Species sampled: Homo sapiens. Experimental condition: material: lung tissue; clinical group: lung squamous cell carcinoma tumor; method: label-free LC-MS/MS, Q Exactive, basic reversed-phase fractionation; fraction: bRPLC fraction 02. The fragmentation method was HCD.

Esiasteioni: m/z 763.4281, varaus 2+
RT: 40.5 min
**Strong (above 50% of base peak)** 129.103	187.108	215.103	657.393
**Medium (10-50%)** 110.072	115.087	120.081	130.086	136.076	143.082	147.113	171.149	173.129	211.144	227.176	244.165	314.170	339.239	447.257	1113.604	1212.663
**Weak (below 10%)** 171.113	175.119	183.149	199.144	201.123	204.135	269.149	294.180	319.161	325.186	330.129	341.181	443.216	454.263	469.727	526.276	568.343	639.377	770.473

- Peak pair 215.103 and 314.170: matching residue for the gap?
  The peaks are 99.067 apart, matching valine (V) with residue mass 99.068.

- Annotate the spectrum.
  {"147.113": "y1", "204.135": "y2", "319.161": "y3", "447.257": "y4", "657.393": "y6", "770.473": "y7", "1113.604": "y10", "1212.663": "y11", "215.103": "b2", "314.170": "b3", "129.103": "y1-H2O", "130.086": "y1-NH3", "639.377": "y6-H2O", "187.108": "a2", "171.149": "int(VV-CO)", "183.149": "int(LP-CO)", "199.144": "int(VV)", "211.144": "int(LP)", "227.176": "int(LL)", "330.129": "int(VDD)", "339.239": "int(PIK)", "443.216": "int(VDDL)", "454.263": "int(PIKD)"}

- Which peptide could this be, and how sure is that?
  DVVVDDLLPIKDGK (99%)

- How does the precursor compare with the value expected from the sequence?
  The deviation from the calculated m/z of 763.4272 is +1.1 ppm.

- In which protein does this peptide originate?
  Calpain-1 catalytic subunit (CAPN1, P07384), residues 161 to 174.

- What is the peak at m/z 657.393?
  Assignment for m/z 657.393: y6, i.e. the last 6 residues (PIKDGK), charge 1+.